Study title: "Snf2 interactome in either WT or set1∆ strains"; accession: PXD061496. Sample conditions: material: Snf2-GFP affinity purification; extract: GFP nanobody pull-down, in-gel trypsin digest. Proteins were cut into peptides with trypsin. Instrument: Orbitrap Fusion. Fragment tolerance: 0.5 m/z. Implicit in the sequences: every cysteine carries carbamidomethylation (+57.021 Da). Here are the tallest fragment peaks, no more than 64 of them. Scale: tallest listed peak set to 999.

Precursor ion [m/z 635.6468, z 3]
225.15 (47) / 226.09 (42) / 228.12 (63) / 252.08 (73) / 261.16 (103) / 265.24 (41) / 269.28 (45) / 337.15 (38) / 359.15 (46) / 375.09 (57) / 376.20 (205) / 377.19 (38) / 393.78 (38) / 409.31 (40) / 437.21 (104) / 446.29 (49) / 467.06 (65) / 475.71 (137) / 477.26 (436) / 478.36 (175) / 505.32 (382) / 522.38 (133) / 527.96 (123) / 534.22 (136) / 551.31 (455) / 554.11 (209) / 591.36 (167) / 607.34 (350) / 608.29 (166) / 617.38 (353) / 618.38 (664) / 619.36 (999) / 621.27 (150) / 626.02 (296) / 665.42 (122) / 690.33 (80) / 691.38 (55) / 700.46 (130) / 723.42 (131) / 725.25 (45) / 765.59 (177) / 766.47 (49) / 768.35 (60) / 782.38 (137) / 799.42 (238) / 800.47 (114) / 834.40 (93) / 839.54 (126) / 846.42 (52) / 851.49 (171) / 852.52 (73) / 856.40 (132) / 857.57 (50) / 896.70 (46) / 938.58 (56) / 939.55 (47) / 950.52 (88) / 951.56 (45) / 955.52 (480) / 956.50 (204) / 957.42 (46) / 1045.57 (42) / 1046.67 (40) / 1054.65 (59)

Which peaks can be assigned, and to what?
- b(2), 228.12
- y(2), 261.16
- y(3)-NH3, 359.15
- y(3), 376.20
- y(3) 13C, 377.19
- y(8)++, 475.71
- y(4), 477.26
- b(10)++, 527.96
- y(10)++, 554.11
- b(12)++, 665.42
- b(6), 700.46
- y(6), 723.42
- b(14)++, 765.59
- b(7)-NH3, 782.38
- b(7), 799.42
- b(7) 13C, 800.47
- y(7)-NH3, 834.40
- y(15)++, 839.54
- y(7), 851.49
- y(7) 13C, 852.52
- b(8), 856.40
- b(8) 13C, 857.57
- y(16)++, 896.70
- y(8), 950.52
- y(8) 13C, 951.56
- b(9), 955.52
- b(9) 13C, 956.50
- b(10), 1054.65

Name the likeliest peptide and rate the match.
1. LNEDDLVGVVQM[Oxidation]VTDNK | 0.99

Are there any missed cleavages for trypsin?
Count: 0.

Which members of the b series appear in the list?
b2, b6, b7, b8, b9, b10, b12 and b14.

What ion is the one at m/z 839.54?
The ion observed at m/z 839.54 is y(15)++. It represents the last 15 residues (EDDLVGVVQMVTDNK), charge 2+.